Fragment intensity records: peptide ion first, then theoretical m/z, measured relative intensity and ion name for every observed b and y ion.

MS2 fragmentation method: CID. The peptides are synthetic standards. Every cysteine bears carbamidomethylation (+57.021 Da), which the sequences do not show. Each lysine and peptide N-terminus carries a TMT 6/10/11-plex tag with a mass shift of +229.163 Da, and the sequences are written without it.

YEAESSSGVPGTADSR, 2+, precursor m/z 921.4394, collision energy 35
```
mz[262.15]=9 (y2)
mz[377.18]=2 (y3)
mz[393.23]=9 (b1)
mz[448.22]=1 (y4)
mz[522.28]=21 (b2)
mz[549.26]=2 (y5)
mz[593.31]=13 (b3)
mz[606.28]=3 (y6)
mz[625.29]=1 (y13^2+)
mz[703.34]=68 (y7)
mz[722.36]=30 (b4)
mz[802.41]=6 (y8)
mz[809.39]=12 (b5)
mz[859.43]=15 (y9)
mz[896.42]=11 (b6)
mz[946.46]=11 (y10)
mz[983.45]=5 (b7)
mz[1033.49]=13 (y11)
mz[1040.47]=32 (b8)
mz[1120.52]=27 (y12)
mz[1139.54]=100 (b9)
mz[1249.57]=9 (y13)
mz[1293.62]=2 (b11)
mz[1320.60]=20 (y14)
mz[1394.66]=3 (b12)
mz[1449.65]=12 (y15)
mz[1465.70]=1 (b13)
mz[1580.73]=33 (b14)
mz[1667.76]=5 (b15)
```

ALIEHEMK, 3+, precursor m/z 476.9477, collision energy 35
```
mz[301.21]=1 (b1)
mz[376.28]=32 (y1)
mz[387.21]=39 (y4^2+)
mz[397.24]=100 (b5^2+)
mz[414.29]=6 (b2)
mz[451.73]=2 (y5^2+)
mz[461.76]=90 (b6^2+)
mz[507.32]=84 (y2)
mz[508.28]=17 (y6^2+)
mz[527.38]=25 (b3)
mz[636.36]=68 (y3)
mz[656.42]=62 (b4)
mz[773.42]=2 (y4)
mz[793.48]=4 (b5)
```

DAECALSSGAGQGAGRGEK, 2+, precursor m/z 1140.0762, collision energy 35
```
mz[345.20]=4 (b1)
mz[376.28]=4 (y1)
mz[416.23]=3 (b2)
mz[545.28]=6 (b3)
mz[562.34]=4 (y3)
mz[695.87]=2 (y13^2+)
mz[705.31]=4 (b4)
mz[752.41]=1 (y14^2+)
mz[775.46]=5 (y5)
mz[776.34]=11 (b5)
mz[787.93]=2 (y15^2+)
mz[846.50]=1 (y6)
mz[859.41]=5 (b16^2+)
mz[867.94]=14 (y16^2+)
mz[889.43]=13 (b6)
mz[903.52]=9 (y7)
mz[932.46]=2 (y17^2+)
mz[952.44]=9 (b18^2+)
mz[967.98]=100 (y18^2+)
mz[976.46]=6 (b7)
mz[1031.58]=4 (y8)
mz[1063.49]=5 (b8)
mz[1088.60]=11 (y9)
mz[1120.51]=3 (b9)
mz[1159.64]=3 (y10)
mz[1191.55]=6 (b10)
mz[1216.66]=8 (y11)
mz[1248.57]=2 (b11)
mz[1303.69]=9 (y12)
mz[1376.63]=6 (b12)
mz[1390.72]=18 (y13)
mz[1503.81]=6 (y14)
mz[1504.69]=7 (b14)
mz[1561.71]=1 (b15)
mz[1574.84]=4 (y15)
mz[1717.81]=3 (b16)
mz[1734.88]=8 (y16)
mz[1863.92]=2 (y17)
mz[1903.88]=6 (b18)
mz[1934.96]=7 (y18)
```